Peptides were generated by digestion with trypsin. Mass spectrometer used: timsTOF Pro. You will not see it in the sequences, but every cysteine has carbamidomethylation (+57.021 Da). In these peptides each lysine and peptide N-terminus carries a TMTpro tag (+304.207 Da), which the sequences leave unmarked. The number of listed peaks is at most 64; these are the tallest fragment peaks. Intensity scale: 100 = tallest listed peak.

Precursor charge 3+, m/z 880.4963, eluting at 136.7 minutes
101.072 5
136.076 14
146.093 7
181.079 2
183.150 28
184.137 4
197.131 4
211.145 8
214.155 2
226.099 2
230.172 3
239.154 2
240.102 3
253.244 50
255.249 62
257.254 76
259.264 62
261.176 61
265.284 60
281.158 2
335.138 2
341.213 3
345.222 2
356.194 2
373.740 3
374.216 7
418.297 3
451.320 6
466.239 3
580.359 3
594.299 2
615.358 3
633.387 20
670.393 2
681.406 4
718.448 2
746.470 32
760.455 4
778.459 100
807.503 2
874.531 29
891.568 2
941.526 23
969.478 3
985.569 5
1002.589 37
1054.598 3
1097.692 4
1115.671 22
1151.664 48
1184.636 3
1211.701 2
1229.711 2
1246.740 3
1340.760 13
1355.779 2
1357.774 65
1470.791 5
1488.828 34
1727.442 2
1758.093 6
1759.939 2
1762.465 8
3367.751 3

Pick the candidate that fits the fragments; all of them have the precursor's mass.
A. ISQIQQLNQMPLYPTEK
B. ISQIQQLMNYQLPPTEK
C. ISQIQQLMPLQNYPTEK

A, peptide ISQIQQLNQMPLYPTEK. Looking at matched b and y ions, we get 17 for A, 11 for B and 12 for C.

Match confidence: very strong
Fragment annotation:
m/z 778.459: y4
m/z 1357.774: b9
m/z 1151.664: y7
m/z 1002.589: b6
m/z 1488.828: b10
m/z 746.470: b4
m/z 874.531: b5
m/z 183.150: internal-PL-28
m/z 941.526: y5
m/z 1115.671: b7
m/z 633.387: b3
m/z 136.076: imm Y
m/z 1340.760: b9-17
m/z 211.145: internal-PL
m/z 451.320: y1
m/z 985.569: b6-17
m/z 101.072: imm Q
m/z 1470.791: b10-18
m/z 681.406: y3
m/z 760.455: y4-18
m/z 341.213: y3(2+)
m/z 580.359: y2
m/z 1054.598: y6
m/z 418.297: b1
m/z 1229.711: b8
m/z 1211.701: b8-18
m/z 356.194: internal-QLN